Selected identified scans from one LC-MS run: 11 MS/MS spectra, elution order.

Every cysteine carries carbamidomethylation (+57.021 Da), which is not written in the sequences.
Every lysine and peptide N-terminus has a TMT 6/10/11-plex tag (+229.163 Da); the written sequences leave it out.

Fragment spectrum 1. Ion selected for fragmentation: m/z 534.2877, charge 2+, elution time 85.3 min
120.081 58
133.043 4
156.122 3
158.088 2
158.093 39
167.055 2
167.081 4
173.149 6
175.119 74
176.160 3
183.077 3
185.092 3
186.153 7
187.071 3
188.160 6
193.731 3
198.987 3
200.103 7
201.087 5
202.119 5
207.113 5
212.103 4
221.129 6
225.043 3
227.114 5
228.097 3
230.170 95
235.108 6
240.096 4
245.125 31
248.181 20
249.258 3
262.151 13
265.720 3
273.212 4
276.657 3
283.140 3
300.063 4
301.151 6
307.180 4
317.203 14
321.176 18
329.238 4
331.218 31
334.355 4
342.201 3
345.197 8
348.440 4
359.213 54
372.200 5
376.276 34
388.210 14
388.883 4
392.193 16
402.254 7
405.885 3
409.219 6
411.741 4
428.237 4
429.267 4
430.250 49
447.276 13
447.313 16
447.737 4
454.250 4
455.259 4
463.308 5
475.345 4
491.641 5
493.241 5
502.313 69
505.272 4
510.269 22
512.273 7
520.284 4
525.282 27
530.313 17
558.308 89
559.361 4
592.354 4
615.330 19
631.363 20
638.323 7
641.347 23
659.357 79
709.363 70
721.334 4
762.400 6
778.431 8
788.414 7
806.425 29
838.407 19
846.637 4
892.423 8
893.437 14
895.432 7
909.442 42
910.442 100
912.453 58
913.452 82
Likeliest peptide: EAQTFSR
Estimated probability: 0.99
Could also be: none
Fragment annotation: cleaved tag at 230.17 | b_3 at 558.31 | b_4 at 659.36 | y_1 at 175.12 | y_6 at 709.36 | F immonium at 120.08 | b_1 at 359.21 | b_2 at 430.25 | y_1-NH3 at 158.09 | y_2-NH3 at 245.13 | a_1 at 331.22 | b_5 at 806.43 | prec-H2O^2 at 525.28 | b_4-H2O at 641.35 | y_4 at 510.27 | a_4 at 631.36 | a_3 at 530.31 | y_3-NH3 at 392.19 | y_2 at 262.15 | a_5 at 778.43 | int(AQ) at 200.10 | a_2 at 402.25 | b_5-H2O at 788.41 | y_5 at 638.32 | int(FS) at 235.11 | y_3 at 409.22 | int(AQT) at 301.15 | int(FS-CO) at 207.11 | y_4-NH3 at 493.24 | int(AQT-H2O) at 283.14

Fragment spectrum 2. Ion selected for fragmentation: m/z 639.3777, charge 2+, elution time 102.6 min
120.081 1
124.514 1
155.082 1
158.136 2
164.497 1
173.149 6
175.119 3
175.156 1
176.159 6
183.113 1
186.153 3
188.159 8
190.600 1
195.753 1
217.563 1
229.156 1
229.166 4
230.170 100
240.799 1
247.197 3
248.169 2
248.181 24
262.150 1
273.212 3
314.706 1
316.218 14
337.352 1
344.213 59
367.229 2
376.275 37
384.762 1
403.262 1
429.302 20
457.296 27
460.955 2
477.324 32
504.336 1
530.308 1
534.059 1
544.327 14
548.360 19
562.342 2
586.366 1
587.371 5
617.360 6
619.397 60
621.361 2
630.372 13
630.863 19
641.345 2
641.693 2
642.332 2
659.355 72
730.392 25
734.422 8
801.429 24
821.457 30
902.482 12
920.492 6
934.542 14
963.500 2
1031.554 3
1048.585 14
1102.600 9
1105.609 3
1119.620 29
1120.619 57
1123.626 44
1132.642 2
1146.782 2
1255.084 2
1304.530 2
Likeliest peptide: NLSDAATK
Estimated probability: 0.99
Could also be: none
Fragment annotation: cleaved tag at 230.17 | b_4 at 659.36 | y_4 at 619.40 | b_1 at 344.21 | y_1 at 376.28 | y_2 at 477.32 | y_6 at 821.46 | b_2 at 457.30 | b_5 at 730.39 | b_6 at 801.43 | a_2 at 429.30 | y_3 at 548.36 | prec-NH3^2 at 630.86 | a_1 at 316.22 | b_3 at 544.33 | y_7 at 934.54 | prec-H2O^2 at 630.37 | b_7 at 902.48 | y_5 at 734.42 | b_4-NH3 at 642.33 | b_4-H2O at 641.35

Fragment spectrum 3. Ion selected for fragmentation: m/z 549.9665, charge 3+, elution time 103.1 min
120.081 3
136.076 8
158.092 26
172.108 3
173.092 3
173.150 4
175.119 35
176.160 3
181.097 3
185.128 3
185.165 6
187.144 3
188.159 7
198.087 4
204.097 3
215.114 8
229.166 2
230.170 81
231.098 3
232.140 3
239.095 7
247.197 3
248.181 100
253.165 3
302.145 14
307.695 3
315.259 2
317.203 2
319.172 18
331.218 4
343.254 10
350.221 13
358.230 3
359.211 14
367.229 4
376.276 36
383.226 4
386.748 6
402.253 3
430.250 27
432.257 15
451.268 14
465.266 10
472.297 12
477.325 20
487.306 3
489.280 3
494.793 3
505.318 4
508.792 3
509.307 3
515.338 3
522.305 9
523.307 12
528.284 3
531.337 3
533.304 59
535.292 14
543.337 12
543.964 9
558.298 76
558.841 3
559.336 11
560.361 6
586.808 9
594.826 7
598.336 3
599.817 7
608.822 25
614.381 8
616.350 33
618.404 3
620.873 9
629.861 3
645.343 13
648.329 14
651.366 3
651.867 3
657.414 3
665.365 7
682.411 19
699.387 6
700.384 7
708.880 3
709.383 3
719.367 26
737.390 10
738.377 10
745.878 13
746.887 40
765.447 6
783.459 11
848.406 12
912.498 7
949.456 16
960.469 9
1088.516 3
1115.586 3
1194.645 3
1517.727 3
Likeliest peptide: EALRTEADTISGR
Estimated probability: 0.99
Could also be: none
Fragment annotation: cleaved tag at 230.17 | b_8^2 at 558.30 | y_5 at 533.30 | y_1 at 175.12 | b_2 at 430.25 | y_1-NH3 at 158.09 | y_7 at 719.37 | b_9^2 at 608.82 | b_4-NH3 at 682.41 | y_3 at 319.17 | y_9 at 949.46 | y_4 at 432.26 | y_6 at 648.33 | y_3-NH3 at 302.15 | b_1 at 359.21 | y_12^2 at 645.34 | b_4^2 at 350.22 | y_8 at 848.41 | b_3 at 543.34 | b_5-NH3 at 783.46 | b_12^2 at 737.39 | b_6^2 at 465.27 | prec-H2O^3 at 543.96 | y_2-NH3 at 215.11 | b_6-NH3 at 912.50 | b_9-H2O^2 at 599.82 | b_10^2 at 665.37 | a_1 at 331.22 | y_2 at 232.14 | a_3 at 515.34 | b_8 at 1115.59 | a_2 at 402.25 | int(AL) at 185.13 | b_11^2 isotope at 709.38 | int(TE) at 231.10 | b_11^2 at 708.88

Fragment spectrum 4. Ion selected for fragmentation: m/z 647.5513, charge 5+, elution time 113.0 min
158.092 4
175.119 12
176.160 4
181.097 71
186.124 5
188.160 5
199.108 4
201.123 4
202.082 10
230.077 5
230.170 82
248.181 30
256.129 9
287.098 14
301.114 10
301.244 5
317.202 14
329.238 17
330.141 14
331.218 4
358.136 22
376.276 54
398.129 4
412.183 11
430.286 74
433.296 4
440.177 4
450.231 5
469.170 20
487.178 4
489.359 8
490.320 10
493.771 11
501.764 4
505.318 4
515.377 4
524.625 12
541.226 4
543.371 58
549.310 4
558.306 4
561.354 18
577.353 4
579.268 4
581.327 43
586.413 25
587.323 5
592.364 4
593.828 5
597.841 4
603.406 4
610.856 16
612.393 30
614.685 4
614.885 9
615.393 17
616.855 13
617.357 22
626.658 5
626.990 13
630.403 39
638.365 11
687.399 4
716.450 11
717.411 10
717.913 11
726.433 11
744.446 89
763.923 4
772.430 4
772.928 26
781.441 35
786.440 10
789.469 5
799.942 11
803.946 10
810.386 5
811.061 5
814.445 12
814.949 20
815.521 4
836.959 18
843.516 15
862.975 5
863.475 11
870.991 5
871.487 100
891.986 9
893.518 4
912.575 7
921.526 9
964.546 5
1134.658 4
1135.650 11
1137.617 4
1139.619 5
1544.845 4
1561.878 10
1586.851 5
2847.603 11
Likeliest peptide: SLLSNVEGDNAVPM(+15.99)QHNNRPTQPLK
Estimated probability: 0.90
Could also be: none
Fragment annotation: b_5 at 744.45 | cleaved tag at 230.17 | b_2 at 430.29 | b_3 at 543.37 | y_1 at 376.28 | b_4 at 630.40 | y_11^2 at 781.44 | b_4-H2O at 612.39 | y_11-NH3^2 at 772.93 | y_3 at 586.41 | int(GDNA) at 358.14 | b_6 at 843.52 | b_1 at 317.20 | int(GDN) at 287.10 | a_5 at 716.45 | b_5-H2O at 726.43 | y_10^2 isotope at 717.91 | y_10^2 at 717.41 | y_11 at 1561.88 | int(DNA) at 301.11 | y_2 at 489.36 | y_6 at 912.58 | y_11-H2O^2 at 772.43 | y_5 at 815.52 | y_11-NH3 at 1544.85 | a_3 at 515.38

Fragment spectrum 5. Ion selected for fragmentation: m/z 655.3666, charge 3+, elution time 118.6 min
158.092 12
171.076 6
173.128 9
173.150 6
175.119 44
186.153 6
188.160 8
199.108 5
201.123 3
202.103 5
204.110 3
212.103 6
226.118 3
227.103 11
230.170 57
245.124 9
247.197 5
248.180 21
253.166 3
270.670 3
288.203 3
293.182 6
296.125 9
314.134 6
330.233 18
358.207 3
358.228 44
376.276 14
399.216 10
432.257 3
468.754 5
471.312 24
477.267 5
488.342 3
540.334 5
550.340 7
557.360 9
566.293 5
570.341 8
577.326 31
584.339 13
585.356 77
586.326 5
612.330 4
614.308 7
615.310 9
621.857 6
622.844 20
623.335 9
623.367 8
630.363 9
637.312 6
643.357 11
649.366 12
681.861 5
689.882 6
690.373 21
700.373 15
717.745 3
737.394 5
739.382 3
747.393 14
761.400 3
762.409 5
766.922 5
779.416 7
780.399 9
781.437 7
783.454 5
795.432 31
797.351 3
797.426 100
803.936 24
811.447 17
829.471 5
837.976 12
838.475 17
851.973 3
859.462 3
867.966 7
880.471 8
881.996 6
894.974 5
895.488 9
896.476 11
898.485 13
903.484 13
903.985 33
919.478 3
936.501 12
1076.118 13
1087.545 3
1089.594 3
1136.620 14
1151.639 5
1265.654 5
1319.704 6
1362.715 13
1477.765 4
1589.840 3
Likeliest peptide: QLNPESIRPGGPGGLSR
Estimated probability: 0.99
Could also be: none
Fragment annotation: y_9 at 797.43 | b_3 at 585.36 | cleaved tag at 230.17 | b_1 at 358.23 | y_1 at 175.12 | b_14^2 at 795.43 | y_12^2 at 577.33 | y_16^2 at 803.94 | b_2 at 471.31 | y_14^2 at 690.37 | a_1 at 330.23 | b_5 at 811.45 | y_8 at 700.37 | y_15^2 at 747.39 | y_12-NH3 at 1136.62 | b_6 at 898.49 | y_14-NH3 at 1362.72 | b_8^2 at 584.34 | y_10-NH3 at 936.50 | prec-H2O^3 at 649.37 | y_1-NH3 at 158.09 | int(PE) at 227.10 | y_7 at 643.36 | y_9^2 at 399.22 | y_2-NH3 at 245.12 | b_16^2 at 895.49 | y_9-NH3 at 780.40 | a_3 at 557.36 | int(PES-H2O) at 296.13 | int(SI-CO) at 173.13 | b_6-H2O at 880.47 | y_9-H2O at 779.42 | int(PES) at 314.13 | b_11^2 at 689.88 | int(NP) at 212.10 | y_14-NH3^2 at 681.86 | y_6 at 586.33 | y_13-NH3 at 1265.65 | y_10-NH3^2 at 468.75 | b_13^2 at 766.92 | int(PE-CO) at 199.11 | a_5 at 783.45 | y_10^2 at 477.27 | y_4 at 432.26 | b_15^2 at 851.97 | y_3-NH3 at 358.21 | int(SI) at 201.12

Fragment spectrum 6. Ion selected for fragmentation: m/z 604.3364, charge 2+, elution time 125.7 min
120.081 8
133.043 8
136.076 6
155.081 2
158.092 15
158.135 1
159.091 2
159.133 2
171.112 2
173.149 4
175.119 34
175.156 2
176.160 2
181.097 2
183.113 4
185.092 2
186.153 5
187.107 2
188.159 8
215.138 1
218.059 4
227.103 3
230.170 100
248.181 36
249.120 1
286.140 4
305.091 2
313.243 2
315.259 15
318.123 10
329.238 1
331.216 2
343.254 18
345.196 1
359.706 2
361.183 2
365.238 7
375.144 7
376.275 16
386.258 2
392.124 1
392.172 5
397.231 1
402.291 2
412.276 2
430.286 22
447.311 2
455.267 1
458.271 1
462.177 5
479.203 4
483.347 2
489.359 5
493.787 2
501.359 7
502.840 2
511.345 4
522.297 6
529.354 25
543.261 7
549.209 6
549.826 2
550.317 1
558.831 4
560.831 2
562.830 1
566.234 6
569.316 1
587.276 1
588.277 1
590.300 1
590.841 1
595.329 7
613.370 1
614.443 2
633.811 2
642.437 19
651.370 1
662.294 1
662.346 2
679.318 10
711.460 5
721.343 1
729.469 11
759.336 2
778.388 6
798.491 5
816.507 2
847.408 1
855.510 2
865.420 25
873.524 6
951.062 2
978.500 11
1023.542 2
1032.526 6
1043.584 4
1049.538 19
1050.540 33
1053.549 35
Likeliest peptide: LSVLSSGCR
Estimated probability: 0.99
Could also be: none
Fragment annotation: cleaved tag at 230.17 | y_1 at 175.12 | b_3 at 529.35 | y_8 at 865.42 | b_2 at 430.29 | b_4 at 642.44 | b_1 at 343.25 | y_1-NH3 at 158.09 | a_1 at 315.26 | b_5 at 729.47 | y_2-NH3 at 318.12 | y_6 at 679.32 | C(cam) immonium at 133.04 | a_3 at 501.36 | prec-H2O^2 at 595.33 | y_3-NH3 at 375.14 | y_5 at 566.23 | y_7 at 778.39 | y_5-NH3 at 549.21 | b_7 at 873.52 | y_4-NH3 at 462.18 | b_5-H2O at 711.46 | b_6-H2O at 798.49 | y_3 at 392.17 | b_3-H2O at 511.35 | int(GC) at 218.06 | y_4 at 479.20 | b_2-H2O at 412.28 | b_7-H2O at 855.51 | a_2 at 402.29 | b_6 at 816.51 | a_4 at 614.44 | int(SV) at 187.11 | int(SGC) at 305.09 | y_8-H2O at 847.41 | y_6-NH3 at 662.29 | int(SSGC) at 392.12

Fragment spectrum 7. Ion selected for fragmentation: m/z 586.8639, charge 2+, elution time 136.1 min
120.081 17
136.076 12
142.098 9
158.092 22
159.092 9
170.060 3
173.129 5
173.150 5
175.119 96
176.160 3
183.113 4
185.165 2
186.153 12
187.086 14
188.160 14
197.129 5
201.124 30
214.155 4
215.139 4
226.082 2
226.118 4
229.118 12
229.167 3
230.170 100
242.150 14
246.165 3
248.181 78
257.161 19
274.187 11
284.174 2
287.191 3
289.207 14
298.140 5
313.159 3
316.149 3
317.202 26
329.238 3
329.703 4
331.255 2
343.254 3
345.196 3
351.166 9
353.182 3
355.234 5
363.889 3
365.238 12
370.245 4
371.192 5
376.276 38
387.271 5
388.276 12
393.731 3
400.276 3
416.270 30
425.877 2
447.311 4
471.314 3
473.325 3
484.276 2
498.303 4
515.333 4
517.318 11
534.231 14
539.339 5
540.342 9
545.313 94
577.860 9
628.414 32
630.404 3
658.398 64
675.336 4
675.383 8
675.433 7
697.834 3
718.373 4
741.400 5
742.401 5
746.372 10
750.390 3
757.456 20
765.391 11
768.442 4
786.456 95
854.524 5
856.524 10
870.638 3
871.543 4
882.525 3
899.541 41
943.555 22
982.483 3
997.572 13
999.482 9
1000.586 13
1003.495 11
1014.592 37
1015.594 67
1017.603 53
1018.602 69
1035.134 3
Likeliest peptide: SVELQLVR
Estimated probability: 0.99
Could also be: none
Fragment annotation: cleaved tag at 230.17 | y_1 at 175.12 | b_5 at 786.46 | b_3 at 545.31 | b_4 at 658.40 | b_6 at 899.54 | y_5 at 628.41 | int(VE-CO) at 201.12 | b_2 at 416.27 | b_1 at 317.20 | y_1-NH3 at 158.09 | y_6 at 757.46 | y_2-NH3 at 257.16 | int(LQ) at 242.15 | a_1 at 289.21 | a_2 at 388.28 | int(VE) at 229.12 | y_2 at 274.19 | a_3 at 517.32 | y_7 at 856.52 | prec-H2O^2 at 577.86 | int(ELQ) at 371.19 | y_3 at 387.27 | int(LQL) at 355.23 | y_3-NH3 at 370.25 | a_6 at 871.54 | y_4-NH3 at 498.30 | y_4 at 515.33 | b_5-H2O at 768.44 | int(LQ-CO) at 214.16 | int(ELQ-H2O) at 353.18 | a_4 at 630.40 | int(ELQL) at 484.28

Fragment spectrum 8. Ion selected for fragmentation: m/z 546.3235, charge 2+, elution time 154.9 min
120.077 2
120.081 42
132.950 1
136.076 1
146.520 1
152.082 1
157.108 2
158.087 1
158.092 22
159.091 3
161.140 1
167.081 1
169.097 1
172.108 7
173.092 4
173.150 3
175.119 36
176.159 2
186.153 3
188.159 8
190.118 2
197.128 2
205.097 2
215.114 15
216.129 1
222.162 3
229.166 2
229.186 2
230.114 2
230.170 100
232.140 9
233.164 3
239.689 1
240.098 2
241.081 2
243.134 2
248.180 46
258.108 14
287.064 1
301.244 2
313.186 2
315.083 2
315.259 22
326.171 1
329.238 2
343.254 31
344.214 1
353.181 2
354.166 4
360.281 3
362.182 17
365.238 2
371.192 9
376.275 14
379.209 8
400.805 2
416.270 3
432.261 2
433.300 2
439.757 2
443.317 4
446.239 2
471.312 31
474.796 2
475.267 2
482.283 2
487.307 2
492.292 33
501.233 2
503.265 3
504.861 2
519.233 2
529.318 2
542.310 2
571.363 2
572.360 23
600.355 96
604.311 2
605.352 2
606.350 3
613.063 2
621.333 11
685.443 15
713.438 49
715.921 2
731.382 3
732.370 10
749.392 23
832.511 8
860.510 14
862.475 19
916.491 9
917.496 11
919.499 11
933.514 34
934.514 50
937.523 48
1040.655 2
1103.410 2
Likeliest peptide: LQELFGR
Estimated probability: 0.99
Could also be: none
Fragment annotation: cleaved tag at 230.17 | b_3 at 600.36 | b_4 at 713.44 | F immonium at 120.08 | y_1 at 175.12 | y_4 at 492.29 | b_1 at 343.25 | b_2 at 471.31 | y_6 at 749.39 | a_3 at 572.36 | y_1-NH3 at 158.09 | a_1 at 315.26 | y_3-NH3 at 362.18 | y_2-NH3 at 215.11 | a_4 at 685.44 | int(QE) at 258.11 | b_5 at 860.51 | y_5 at 621.33 | y_6-NH3 at 732.37 | y_2 at 232.14 | int(QEL) at 371.19 | a_5 at 832.51 | y_3 at 379.21 | a_2 at 443.32 | y_6-H2O at 731.38 | y_5-NH3 at 604.31 | int(QE-CO) at 230.11 | int(FG) at 205.10 | int(EL) at 243.13 | int(QE-H2O) at 240.10 | y_4-NH3 at 475.27 | int(QEL-H2O) at 353.18 | y_1-H2O at 157.11

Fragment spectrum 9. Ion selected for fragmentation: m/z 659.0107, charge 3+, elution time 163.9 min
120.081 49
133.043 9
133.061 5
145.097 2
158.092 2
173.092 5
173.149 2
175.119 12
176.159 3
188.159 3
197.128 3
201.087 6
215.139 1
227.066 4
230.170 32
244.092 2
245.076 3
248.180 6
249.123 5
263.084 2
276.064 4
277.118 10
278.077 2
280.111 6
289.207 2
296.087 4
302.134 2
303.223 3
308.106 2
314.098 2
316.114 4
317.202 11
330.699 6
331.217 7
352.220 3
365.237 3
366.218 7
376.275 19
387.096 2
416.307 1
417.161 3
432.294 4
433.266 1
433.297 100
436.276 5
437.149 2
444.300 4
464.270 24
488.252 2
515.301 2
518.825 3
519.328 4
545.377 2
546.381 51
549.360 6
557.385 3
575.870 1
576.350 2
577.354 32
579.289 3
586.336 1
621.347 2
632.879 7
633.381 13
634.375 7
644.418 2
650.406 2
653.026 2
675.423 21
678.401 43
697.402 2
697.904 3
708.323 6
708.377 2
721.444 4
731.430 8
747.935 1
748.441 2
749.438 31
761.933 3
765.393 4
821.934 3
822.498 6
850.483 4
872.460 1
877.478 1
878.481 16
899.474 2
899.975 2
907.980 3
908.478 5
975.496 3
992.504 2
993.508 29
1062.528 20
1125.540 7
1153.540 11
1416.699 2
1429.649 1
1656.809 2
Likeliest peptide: SFLTAEDCFELGK
Estimated probability: 0.99
Could also be: none
Fragment annotation: y_2 at 433.30 | y_3 at 546.38 | F immonium at 120.08 | b_4 at 678.40 | cleaved tag at 230.17 | b_3 at 577.35 | b_5 at 749.44 | b_7 at 993.51 | b_2 at 464.27 | y_4 at 675.42 | y_1 at 376.28 | b_6 at 878.48 | b_8 at 1153.54 | b_1 at 317.20 | int(FE) at 277.12 | C(cam) immonium at 133.04 | b_5-H2O at 731.43 | a_8 at 1125.54 | y_5 at 822.50 | a_3 at 549.36 | int(AE) at 201.09 | int(CF-CO) at 280.11 | int(FE-CO) at 249.12 | a_2 at 436.28 | int(TA) at 173.09 | a_5 at 721.44 | int(ED-H2O) at 227.07 | int(AED) at 316.11 | a_6 at 850.48 | int(DC) at 276.06 | int(LT-H2O) at 197.13 | int(ED) at 245.08 | b_7-H2O at 975.50 | int(TAED) at 417.16 | int(CFE) at 437.15 | int(CF) at 308.11 | a_4 at 650.41 | int(TAE) at 302.13 | a_1 at 289.21 | int(TA-CO) at 145.10 | int(LT) at 215.14 | b_10 at 1429.65

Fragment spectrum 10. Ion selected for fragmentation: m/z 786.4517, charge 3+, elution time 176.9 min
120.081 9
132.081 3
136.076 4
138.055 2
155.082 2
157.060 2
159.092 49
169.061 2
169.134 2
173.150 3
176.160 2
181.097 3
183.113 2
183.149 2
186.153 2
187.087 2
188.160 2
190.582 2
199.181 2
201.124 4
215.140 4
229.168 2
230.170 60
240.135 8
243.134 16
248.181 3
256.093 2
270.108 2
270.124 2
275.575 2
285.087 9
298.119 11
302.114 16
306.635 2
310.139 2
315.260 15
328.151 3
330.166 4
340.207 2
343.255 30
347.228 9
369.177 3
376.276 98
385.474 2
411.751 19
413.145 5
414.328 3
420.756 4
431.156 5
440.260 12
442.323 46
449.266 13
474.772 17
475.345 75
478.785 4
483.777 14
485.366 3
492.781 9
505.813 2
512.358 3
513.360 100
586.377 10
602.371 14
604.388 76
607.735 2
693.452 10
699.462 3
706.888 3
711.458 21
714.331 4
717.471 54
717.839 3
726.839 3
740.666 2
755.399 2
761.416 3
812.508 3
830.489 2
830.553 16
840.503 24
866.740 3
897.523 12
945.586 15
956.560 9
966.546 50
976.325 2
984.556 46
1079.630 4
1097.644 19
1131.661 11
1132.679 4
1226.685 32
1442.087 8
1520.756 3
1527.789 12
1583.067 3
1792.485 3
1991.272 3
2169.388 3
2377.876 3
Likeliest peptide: LVAPTEGSLEWDILEVK
Estimated probability: 0.99
Could also be: none
Fragment annotation: b_3 at 513.36 | y_1 at 376.28 | y_3 at 604.39 | y_2 at 475.35 | cleaved tag at 230.17 | y_4 at 717.47 | b_8-H2O at 966.55 | W immonium at 159.09 | b_2 at 442.32 | b_8 at 984.56 | b_10 at 1226.69 | b_1 at 343.26 | b_6 at 840.50 | b_5 at 711.46 | b_9 at 1097.64 | y_5 at 830.55 | int(LE) at 243.13 | int(WD) at 302.11 | a_1 at 315.26 | y_6 at 945.59 | b_12 at 1527.79 | b_7 at 897.52 | y_7 at 1131.66 | y_3-H2O at 586.38 | b_5-H2O at 693.45 | a_8 at 956.56 | int(EWD-H2O) at 413.15 | int(EWD) at 431.16 | int(SL) at 201.12 | int(SLE) at 330.17 | b_9-H2O at 1079.63 | int(LE-CO) at 215.14 | int(PTE) at 328.15 | a_3 at 485.37 | a_6 at 812.51 | y_4-H2O at 699.46 | a_2 at 414.33 | int(PTE-H2O) at 310.14 | int(SL-H2O) at 183.11

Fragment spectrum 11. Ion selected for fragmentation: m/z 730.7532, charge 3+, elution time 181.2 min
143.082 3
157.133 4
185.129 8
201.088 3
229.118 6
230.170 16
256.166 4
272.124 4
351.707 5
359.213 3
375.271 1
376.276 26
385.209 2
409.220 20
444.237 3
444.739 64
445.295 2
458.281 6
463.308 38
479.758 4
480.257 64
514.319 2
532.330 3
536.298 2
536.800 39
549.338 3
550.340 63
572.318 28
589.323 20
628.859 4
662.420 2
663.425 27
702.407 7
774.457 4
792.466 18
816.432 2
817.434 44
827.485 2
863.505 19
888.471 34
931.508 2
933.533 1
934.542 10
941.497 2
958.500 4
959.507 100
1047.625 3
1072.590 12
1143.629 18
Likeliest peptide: EVMLDAALALAAEISSK
Estimated probability: 0.99
Could also be: none
Fragment annotation: b_7 at 959.51 | y_3 at 550.34 | b_5 at 817.43 | y_2 at 463.31 | b_6 at 888.47 | y_4 at 663.43 | y_1 at 376.28 | b_3 at 589.32 | y_6 at 863.51 | b_9 at 1143.63 | y_5 at 792.47 | cleaved tag at 230.17 | b_8 at 1072.59 | y_7 at 934.54 | int(AL) at 185.13 | b_4 at 702.41 | int(LD) at 229.12 | b_2 at 458.28 | int(AAE) at 272.12 | int(AL-CO) at 157.13 | y_5-H2O at 774.46 | int(AAL) at 256.17 | int(AE) at 201.09 | y_8 at 1047.63 | y_3-H2O at 532.33 | b_1 at 359.21 | int(AA) at 143.08 | b_7-H2O at 941.50 | a_7 at 931.51 | int(LAAE) at 385.21 | y_2-H2O at 445.30

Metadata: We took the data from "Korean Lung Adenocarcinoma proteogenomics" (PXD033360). The sample was prepared from Homo sapiens. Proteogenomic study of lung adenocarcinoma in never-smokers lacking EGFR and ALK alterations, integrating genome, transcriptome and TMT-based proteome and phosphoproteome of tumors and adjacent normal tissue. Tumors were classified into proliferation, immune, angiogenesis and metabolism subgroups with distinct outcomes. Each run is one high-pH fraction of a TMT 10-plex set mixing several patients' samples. Recorded for this sample: material: lung tissue; clinical group: never-smoker lung adenocarcinoma without EGFR or ALK alteration; extract: tryptic peptides, high-pH reversed-phase fraction, global proteome; fraction: 20. Proteins were digested with trypsin. Instrument: Q Exactive; fragmentation: HCD.